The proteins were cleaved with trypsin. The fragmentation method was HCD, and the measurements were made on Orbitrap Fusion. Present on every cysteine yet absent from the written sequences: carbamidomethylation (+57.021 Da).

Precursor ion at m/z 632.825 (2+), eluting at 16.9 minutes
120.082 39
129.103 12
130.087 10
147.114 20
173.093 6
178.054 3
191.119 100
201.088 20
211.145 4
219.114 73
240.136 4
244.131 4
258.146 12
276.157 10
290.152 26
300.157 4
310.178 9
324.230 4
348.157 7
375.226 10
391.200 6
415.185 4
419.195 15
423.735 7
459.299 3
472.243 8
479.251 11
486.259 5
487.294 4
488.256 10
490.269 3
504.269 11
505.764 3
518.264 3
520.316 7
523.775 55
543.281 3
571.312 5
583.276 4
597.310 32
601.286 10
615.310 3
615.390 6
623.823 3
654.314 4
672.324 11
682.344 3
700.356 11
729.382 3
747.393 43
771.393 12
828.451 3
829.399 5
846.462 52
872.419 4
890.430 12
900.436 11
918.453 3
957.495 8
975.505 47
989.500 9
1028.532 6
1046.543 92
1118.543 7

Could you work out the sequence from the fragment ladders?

Precursor: m/z 632.825; charge: 2+; neutral mass: 1263.635 Da.

Start at 19.018 (water plus a proton) and follow the y series from the C-terminus:
y1 147.114: +128.096 = K
y2 276.157: +129.043 = E
y3 375.226: +99.069 = V
y4 504.269: +129.043 = E
y6 747.393: +243.124 = perhaps D + K, or R + S (order unknown)
y7 846.462: +99.069 = V
y8 975.505: +129.043 = E
y9 1046.543: +71.038 = A
Subtracting the last y ion from MH+: 218.10 = perhaps A + F (order unknown)

b ladder from the N-terminus, baseline proton = 1.007:
b2 219.114: +218.107 = perhaps A + F (order unknown)
b3 290.152: +71.038 = A
b4 419.195: +129.043 = E
b5 518.264: +99.069 = V
b? 890.430: +372.166 = perhaps W + W
b? 989.500: +99.070 = V
b? 1118.543: +129.043 = E
Mass difference, last b ion to MH+ minus H2O: 128.09 = K

Putting the steps together: {218.107}AEV{243.124}EVEK. This is not a full sequence.

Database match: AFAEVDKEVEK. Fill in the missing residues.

AF weighs 218.106, for the gap of 218.107.
DK weighs 243.122, for the gap of 243.124.
Peptide mass: 1263.635 Da (calculated).

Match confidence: confident
Ions assigned: 147.114 (y1 +K); 276.157 (y2 +E); 375.226 (y3 +V); 504.269 (y4 +E); 747.393 (y6 +DK); 846.462 (y7 +V); 423.735 (y7++); 975.505 (y8 +E); 488.256 (y8++); 1046.543 (y9 +A); 523.775 (y9++); 597.310 (y10++ +F); 219.114 (b2 +AF); 290.152 (b3 +A); 419.195 (b4 +E); 518.264 (b5 +V); 890.430 (b8 +DKE); 989.500 (b9 +V); 1118.543 (b10 +E); 129.103 (y1-H2O); 130.087 (y1-NH3); 258.146 (y2-H2O); 486.259 (y4-H2O); 729.382 (y6-H2O); 828.451 (y7-H2O); 957.495 (y8-H2O); 479.251 (y8-H2O++); 1028.532 (y9-H2O); 872.419 (b8-H2O); 191.119 (a2); 391.200 (a4); 490.269 (a5); 623.823 (precursor-H2O++); 173.093 (internal AE-CO); 201.088 (internal AE); 244.131 (internal DK); 300.157 (internal AEV); 348.157 (internal FAE); 415.185 (internal AEVD); 472.243 (internal EVDK); 120.082 (Imm-F)